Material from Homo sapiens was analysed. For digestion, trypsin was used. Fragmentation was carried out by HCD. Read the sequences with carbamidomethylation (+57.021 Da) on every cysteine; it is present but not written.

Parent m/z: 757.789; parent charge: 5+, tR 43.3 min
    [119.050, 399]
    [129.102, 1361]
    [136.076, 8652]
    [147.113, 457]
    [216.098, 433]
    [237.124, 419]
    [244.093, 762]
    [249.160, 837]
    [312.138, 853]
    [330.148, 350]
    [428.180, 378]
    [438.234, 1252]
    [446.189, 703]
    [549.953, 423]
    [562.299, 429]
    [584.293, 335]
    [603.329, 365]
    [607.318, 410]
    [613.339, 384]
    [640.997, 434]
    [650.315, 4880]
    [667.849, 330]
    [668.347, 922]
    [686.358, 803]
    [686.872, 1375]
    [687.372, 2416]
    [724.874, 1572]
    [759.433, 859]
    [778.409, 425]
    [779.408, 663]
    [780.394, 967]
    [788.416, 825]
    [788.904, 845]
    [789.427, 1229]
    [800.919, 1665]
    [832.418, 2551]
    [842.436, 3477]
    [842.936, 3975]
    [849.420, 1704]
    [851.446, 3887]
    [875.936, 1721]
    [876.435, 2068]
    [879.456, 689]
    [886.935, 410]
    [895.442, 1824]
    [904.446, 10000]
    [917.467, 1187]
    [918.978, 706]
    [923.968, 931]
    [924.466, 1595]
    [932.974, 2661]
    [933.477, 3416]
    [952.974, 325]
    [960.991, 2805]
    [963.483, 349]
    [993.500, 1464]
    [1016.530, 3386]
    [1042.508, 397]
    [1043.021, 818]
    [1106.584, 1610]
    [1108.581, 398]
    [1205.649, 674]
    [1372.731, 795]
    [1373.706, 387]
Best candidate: GSTEAKITEVKVEPMTYLGSSQNEVLNTKPDYQK, probability 99%
Molecular formula: C164H266N42O58S
Theoretical neutral mass: 3783.8877 Da
Cleavages seen: 23 of 33
Source protein: Kinetochore-associated protein DSN1 homolog (DSN1, Q9H410)
Protein positions: 243-276
Observed mass: 3783.909 Da
Annotation: y1-H2O at 129.102, Y immonium at 136.076, y1 at 147.113, internal SQ at 216.098, internal NE at 244.093, internal PMT-H2O at 312.138, internal PMT at 330.148, b5-H2O at 428.180, y3 at 438.234, b5 at 446.189, y15+++ at 584.293, y10++ at 603.329, b12-H2O++ at 613.339, y17+++ at 640.997, y5 at 650.315, y11++ at 667.849, b13++ at 686.872, b7 at 687.372, y12++ at 724.874, y6 at 778.409, y13-NH3++ at 780.394, b8 at 788.416, y13++ at 788.904, b15++ at 800.919, y14++ at 832.418, b16-H2O++ at 842.436, b16-NH3++ at 842.936, b16++ at 851.446, y15++ at 875.936, y15++ M+1 at 876.435, y7 at 879.456, y16-H2O++ at 895.442, y16++ at 904.446, b9 at 917.467, b17-H2O++ at 923.968, b17-NH3++ at 924.466, b17++ at 932.974, b17++ M+1 at 933.477, y17++ at 960.991, y8 at 993.500, b10 at 1016.530, y18++ at 1042.508, y9 at 1106.584, y10 at 1205.649, b13 at 1372.731